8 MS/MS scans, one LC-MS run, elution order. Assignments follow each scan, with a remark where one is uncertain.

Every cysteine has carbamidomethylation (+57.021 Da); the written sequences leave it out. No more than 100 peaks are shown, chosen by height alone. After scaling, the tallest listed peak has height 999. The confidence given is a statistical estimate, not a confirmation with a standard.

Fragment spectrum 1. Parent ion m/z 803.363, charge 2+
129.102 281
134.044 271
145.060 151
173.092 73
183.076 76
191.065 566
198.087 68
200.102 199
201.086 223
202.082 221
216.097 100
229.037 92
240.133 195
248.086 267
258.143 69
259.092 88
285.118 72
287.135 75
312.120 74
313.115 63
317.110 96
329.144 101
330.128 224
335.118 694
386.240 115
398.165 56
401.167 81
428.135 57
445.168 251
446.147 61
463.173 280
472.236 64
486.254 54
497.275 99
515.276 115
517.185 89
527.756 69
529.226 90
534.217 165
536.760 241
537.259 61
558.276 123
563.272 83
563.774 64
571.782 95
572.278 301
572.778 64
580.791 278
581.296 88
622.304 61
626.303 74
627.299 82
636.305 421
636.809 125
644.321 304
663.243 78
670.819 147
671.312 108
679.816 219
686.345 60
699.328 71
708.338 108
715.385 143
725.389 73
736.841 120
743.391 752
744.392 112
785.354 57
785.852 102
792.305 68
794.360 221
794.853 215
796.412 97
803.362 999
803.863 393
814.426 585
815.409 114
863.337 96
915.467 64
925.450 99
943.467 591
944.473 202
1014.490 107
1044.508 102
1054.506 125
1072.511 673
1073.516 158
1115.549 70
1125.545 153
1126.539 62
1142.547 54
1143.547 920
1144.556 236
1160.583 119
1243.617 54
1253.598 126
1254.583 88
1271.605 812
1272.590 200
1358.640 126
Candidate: KEKEEVAEEAQSGGD, 0.99
PTMs: none
Explained intensity: 85%
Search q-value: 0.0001
Protein match: Gamma-synuclein (SNCG, O76070)
Measured neutral mass: 1604.711 Da
Order taken from the database: K1-E2
Marked peaks: y1 (134.044), y2 (191.065), y3 (248.086), y4 (335.118), y5 (463.173), y6 (534.217), y8 (792.305), y9 (863.337), b2 (258.143), b3 (386.240), b4 (515.276), b5 (644.321), b6 (743.391), b7 (814.426), b8 (943.467), b8^2+ (472.236), b9 (1072.511), b9^2+ (536.760), b10 (1143.547), b10^2+ (572.278), b11 (1271.605), b11^2+ (636.305), b12 (1358.640), b12^2+ (679.816), b13^2+ (708.338), b14^2+ (736.841), y4-18 (317.110), y5-18 (445.168), y5-17 (446.147), y6-17 (517.185), b2-18 (240.133), b4-18 (497.275), b5-18 (626.303), b5-17 (627.299), b6-18 (725.389), b7-18 (796.412), b8-18 (925.450), b9-18 (1054.506), b9-18^2+ (527.756), b10-18 (1125.545), b10-18^2+ (563.272), b11-18 (1253.598), b11-17 (1254.583), b12-18^2+ (670.819), b12-17^2+ (671.312), b13-18^2+ (699.328), a10 (1115.549), a11 (1243.617), precursor-18^2+ (794.360), precursor^2+ (803.362), int. SG (145.060), int. AE-28 (173.092), int. AE-18 (183.076), int. QS-18 (198.087), int. AQ (200.102), int. AE (201.086), int. SGG (202.082), int. QS (216.097), int. EE (259.092), int. AQS (287.135), int. AEE-18 (312.120), int. EAQ (329.144), int. AEE (330.128), int. AEEA (401.167), int. KEEV (486.254), b9^2+ M+1 (537.259), b10-18^2+ M+1 (563.774), b10^2+ M+1 (572.778), b11^2+ M+1 (636.809), b6 M+1 (744.392), precursor^2+ M+1 (803.863), b8 M+1 (944.473), b9 M+1 (1073.516), b10-18 M+1 (1126.539), b10 M+1 (1144.556)

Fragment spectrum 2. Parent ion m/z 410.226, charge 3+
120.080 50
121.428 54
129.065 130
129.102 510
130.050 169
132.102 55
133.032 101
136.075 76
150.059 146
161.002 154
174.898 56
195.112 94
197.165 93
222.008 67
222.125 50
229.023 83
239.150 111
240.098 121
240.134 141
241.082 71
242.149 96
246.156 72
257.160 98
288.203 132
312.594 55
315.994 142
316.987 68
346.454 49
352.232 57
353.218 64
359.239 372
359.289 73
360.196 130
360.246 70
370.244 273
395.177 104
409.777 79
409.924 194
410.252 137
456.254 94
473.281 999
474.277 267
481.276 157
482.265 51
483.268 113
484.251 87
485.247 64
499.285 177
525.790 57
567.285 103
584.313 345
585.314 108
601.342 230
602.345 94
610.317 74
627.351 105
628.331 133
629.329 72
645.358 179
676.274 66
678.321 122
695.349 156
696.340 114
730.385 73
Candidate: KQLEEQNARL, 0.99
PTMs: none
Explained intensity: 48%
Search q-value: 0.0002
Protein match: Dynactin subunit 1 (DCTN1, Q14203)
Measured neutral mass: 1227.656 Da
Order taken from the database: K1-Q2
Marked peaks: y1 (132.102), y2 (288.203), y3 (359.239), y4 (473.281), y5 (601.342), y6 (730.385), b2 (257.160), b3 (370.244), b4 (499.285), b5 (628.331), y4-17 (456.254), y5-17 (584.313), b2-18 (239.150), b2-17 (240.134), b2-18^2+ (120.080), b3-18 (352.232), b3-17 (353.218), b4-18 (481.276), b4-17 (482.265), b5-18 (610.317), int. QL (242.149), y3 M+1 (360.246), y5-17 M+1 (585.314), y5 M+1 (602.345), b5 M+1 (629.329)

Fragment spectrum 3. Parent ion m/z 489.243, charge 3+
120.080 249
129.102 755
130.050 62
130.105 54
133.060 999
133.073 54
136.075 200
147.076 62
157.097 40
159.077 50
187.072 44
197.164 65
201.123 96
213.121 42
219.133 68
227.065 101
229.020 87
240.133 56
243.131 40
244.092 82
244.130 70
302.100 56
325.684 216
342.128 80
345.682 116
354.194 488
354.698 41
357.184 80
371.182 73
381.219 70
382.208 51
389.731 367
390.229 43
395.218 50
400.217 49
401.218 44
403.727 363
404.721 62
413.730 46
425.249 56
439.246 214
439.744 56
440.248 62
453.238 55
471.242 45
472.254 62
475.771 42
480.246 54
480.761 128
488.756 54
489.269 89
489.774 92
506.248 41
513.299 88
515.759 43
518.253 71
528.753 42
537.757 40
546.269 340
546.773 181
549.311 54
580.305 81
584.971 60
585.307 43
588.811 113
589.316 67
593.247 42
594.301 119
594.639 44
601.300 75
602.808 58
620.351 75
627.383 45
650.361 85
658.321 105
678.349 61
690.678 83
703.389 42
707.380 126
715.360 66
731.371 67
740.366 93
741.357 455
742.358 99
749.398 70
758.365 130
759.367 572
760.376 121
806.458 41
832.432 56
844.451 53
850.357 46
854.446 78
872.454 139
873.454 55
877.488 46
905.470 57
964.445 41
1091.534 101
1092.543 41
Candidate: KIEQKYDADLEN, 0.99
PTMs: none
Explained intensity: 23%
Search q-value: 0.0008
Protein match: Transgelin-3 (TAGLN3, Q9UI15)
Measured neutral mass: 1464.707 Da
Order taken from the database: K1-K5, Y6-D7, A8-D9
Marked peaks: y1 (133.060), b5 (627.383), b7 (905.470), b7^2+ (453.238), b9 (1091.534), b9^2+ (546.269), b10^2+ (602.808), y2-18 (244.092), b8-17^2+ (480.246), b9-17^2+ (537.757), b10-17^2+ (594.301), b11-18^2+ (658.321), int. DAD (302.100), imm(Y) (136.075), b9^2+ M+1 (546.773), b9 M+1 (1092.543)

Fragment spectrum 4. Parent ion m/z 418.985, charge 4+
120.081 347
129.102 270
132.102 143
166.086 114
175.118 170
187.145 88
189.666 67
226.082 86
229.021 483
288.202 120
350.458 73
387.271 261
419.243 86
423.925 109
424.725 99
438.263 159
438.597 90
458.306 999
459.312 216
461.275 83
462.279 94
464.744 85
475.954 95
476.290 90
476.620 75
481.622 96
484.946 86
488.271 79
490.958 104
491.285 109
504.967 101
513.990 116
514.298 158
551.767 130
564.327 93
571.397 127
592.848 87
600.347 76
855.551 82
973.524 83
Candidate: KGKESSIENEIAVLR, 0.90
PTMs: none
Explained intensity: 34%
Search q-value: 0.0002
Protein match: Calcium/calmodulin-dependent protein kinase type 1D (CAMK1D, Q8IU85)
Measured neutral mass: 1671.911 Da
Order taken from the database: K1-E10
Marked peaks: y1 (175.118), y2 (288.202), y3 (387.271), y4 (458.306), y5 (571.397), b10^2+ (551.767), y4 M+1 (459.312)

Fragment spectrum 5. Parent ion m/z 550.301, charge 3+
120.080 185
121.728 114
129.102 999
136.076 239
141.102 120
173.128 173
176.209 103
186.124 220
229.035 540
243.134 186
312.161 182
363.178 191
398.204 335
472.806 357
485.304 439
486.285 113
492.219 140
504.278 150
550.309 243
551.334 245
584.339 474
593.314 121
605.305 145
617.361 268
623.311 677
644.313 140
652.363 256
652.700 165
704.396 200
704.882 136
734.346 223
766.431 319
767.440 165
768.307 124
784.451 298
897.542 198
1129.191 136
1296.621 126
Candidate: KVEQVLSLEPQHEL, 0.90
PTMs: none
Explained intensity: 37%
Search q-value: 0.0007
Protein match: Vesicle-associated membrane protein-associated protein B/C (VAPB, O95292)
Measured neutral mass: 1647.881 Da
Order taken from the database: K1-V5, L6-S7, P10-Q11, H12-L14
Marked peaks: y3 (398.204), y5 (623.311), y5^2+ (312.161), b5 (584.339), b7 (784.451), b8 (897.542), y2-18 (243.134), y5-18 (605.305), y6-18 (734.346), b7-18 (766.431), int. PQH (363.178), int. EPQH (492.219), b7-18 M+1 (767.440)

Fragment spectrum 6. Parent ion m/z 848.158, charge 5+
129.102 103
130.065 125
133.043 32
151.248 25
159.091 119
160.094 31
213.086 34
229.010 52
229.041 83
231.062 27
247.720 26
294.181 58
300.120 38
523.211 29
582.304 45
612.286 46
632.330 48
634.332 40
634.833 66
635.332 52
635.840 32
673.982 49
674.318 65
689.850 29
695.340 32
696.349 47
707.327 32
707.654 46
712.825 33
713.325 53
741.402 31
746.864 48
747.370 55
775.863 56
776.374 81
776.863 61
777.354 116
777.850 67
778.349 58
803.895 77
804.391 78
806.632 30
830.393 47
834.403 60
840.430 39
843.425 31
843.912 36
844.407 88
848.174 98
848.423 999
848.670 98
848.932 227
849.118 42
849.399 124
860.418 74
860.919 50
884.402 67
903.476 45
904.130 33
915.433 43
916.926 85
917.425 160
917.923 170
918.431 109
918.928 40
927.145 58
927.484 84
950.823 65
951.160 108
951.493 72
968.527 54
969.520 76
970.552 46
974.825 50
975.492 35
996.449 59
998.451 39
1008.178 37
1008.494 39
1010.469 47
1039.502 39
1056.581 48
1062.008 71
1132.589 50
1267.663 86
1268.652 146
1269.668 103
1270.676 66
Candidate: KHDEEQKVWDEEIDDDDDDNCNNDEDEVRVIEFK, 0.60; anything else, 0.40
Measured neutral mass: 4235.754 Da
Marked peaks: y2 (294.181), y10^2+ (632.330), y11^2+ (689.850), y12^2+ (746.864), y13^2+ (803.895), y16^2+ (998.451), b11^2+ (712.825), b12^2+ (777.354), y1-18 (129.102), imm(C(cam)) (133.043), imm(W) (159.091), imm(W) M+1 (160.094), b11^2+ M+1 (713.325), y12^2+ M+1 (747.370), b12^2+ M+1 (777.850), b12^2+ M+2 (778.349), y13^2+ M+1 (804.391)

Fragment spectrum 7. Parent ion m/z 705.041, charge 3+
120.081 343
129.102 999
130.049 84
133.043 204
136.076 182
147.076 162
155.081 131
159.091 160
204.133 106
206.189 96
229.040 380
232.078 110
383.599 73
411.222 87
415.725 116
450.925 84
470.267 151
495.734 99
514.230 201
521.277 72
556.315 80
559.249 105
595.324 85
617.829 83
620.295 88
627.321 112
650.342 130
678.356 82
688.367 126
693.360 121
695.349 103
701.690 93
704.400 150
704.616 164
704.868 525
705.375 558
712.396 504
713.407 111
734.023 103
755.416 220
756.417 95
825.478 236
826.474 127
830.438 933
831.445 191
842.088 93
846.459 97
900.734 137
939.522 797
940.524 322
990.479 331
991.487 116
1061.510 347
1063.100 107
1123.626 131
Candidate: KQAIVGDINIACPGMLDLKG, 0.90
PTMs: only the fixed ones
Explained intensity: 47%
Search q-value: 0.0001
Protein match: Acyl-CoA-binding domain-containing protein 7 (ACBD7, Q8N6N7)
Measured neutral mass: 2112.101 Da
Order taken from the database: K1-D7, P13-L18, K19-G20
Marked peaks: y2 (204.133), y8 (830.438), y8^2+ (415.725), y9 (990.479), y9^2+ (495.734), y10 (1061.510), b7 (712.396), b8 (825.478), b9 (939.522), b9^2+ (470.267), b11 (1123.626), b2-18^2+ (120.081), int. PG (155.081), int. PGMLD (514.230), imm(C(cam)) (133.043), b8 M+1 (826.474), y8 M+1 (831.445), b9 M+1 (940.524), y9 M+1 (991.487)

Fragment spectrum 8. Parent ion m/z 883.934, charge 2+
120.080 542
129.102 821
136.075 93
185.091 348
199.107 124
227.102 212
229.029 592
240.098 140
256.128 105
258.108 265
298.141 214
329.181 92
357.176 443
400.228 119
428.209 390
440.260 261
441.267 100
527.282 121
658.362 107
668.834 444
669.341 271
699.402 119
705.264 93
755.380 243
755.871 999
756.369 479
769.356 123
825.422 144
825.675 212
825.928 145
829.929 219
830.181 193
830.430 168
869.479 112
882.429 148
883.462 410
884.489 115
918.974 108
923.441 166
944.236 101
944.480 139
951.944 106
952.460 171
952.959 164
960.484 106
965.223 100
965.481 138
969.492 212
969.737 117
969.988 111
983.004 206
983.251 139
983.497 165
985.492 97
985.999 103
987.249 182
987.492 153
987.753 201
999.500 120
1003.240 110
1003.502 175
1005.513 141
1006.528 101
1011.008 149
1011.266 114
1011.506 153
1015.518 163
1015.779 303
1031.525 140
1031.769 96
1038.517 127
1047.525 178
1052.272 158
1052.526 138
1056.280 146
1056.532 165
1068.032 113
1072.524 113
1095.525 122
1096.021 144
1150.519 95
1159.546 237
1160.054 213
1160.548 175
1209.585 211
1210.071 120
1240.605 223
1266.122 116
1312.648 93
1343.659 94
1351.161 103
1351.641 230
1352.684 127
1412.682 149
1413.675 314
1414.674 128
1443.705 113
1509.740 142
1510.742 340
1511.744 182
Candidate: (+42.01)-ASGVAVSDGVIKVFNDM(+15.99), 0.99
PTMs: acetylation on the N-terminus and oxidation on M17
Explained intensity: 15%
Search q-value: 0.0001
Protein match: Cofilin-1 (CFL1, P23528)
Measured neutral mass: 1765.853 Da
Order taken from the database: A1-G3, S7-D8, G9-I11, K12-M17
Marked peaks: y6 (769.356), y9 (1038.517), y11 (1240.605), y14 (1509.740), y14^2+ (755.380), b3 (258.108), b4 (357.176), b5 (428.209), b6 (527.282), b3-18 (240.098), a4 (329.181), imm(F) (120.080)

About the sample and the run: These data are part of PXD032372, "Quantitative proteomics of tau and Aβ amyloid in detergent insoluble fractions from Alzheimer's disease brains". Sample from Homo sapiens. Recorded for this sample: material: frontal cortex; clinical group: Alzheimer's disease. The protein sample was treated with Lys-N for digestion. Acquisition details: instrument Orbitrap Eclipse, fragmentation HCD.